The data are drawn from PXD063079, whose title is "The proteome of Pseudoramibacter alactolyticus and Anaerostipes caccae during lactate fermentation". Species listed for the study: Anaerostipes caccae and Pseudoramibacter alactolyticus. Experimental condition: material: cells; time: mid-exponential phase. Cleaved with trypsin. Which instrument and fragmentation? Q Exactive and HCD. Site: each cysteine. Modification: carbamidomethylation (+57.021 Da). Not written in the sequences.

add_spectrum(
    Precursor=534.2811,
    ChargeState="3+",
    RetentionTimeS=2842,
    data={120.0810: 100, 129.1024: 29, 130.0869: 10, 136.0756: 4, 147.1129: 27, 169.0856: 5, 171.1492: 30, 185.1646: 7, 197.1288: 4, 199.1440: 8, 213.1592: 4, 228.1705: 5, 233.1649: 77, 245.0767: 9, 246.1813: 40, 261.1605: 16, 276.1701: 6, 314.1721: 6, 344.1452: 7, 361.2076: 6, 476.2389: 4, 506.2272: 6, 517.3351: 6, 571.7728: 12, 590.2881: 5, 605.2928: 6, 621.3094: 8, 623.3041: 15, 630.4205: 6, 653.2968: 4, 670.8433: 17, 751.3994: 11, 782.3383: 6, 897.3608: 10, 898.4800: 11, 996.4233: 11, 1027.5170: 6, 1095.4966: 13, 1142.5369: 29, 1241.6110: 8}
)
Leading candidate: FIVVDEFKFDDVK
Reliability: almost certain, 99%
Formula: C77H113N15O22 | Share of listed intensity explained: 88% | Bonds covered: 11 of 12 | Organism: Anaerostipes caccae | Residues whose order the peaks leave open: F1-I2
What each peak is: 120.08 (immonium F), 129.10 (y1-H2O), 130.09 (y1-NH3), 147.11 (y1), 171.15 (int. VV-CO), 185.16 (int. IV-CO), 199.14 (int. VV), 213.16 (int. IV), 228.17 (y2-H2O), 233.16 (a2), 245.08 (int. DE), 246.18 (y2), 261.16 (b2), 276.17 (int. FK), 314.17 (int. VVD), 344.15 (int. VDE), 361.21 (y3), 476.24 (y4), 506.23 (int. KFDD), 571.77 (y9(2+)), 605.29 (y5-H2O), 621.31 (y10(2+)), 623.30 (y5), 670.84 (y11(2+)), 751.40 (y6), 898.48 (y7), 1027.52 (y8), 1142.54 (y9), 1241.61 (y10)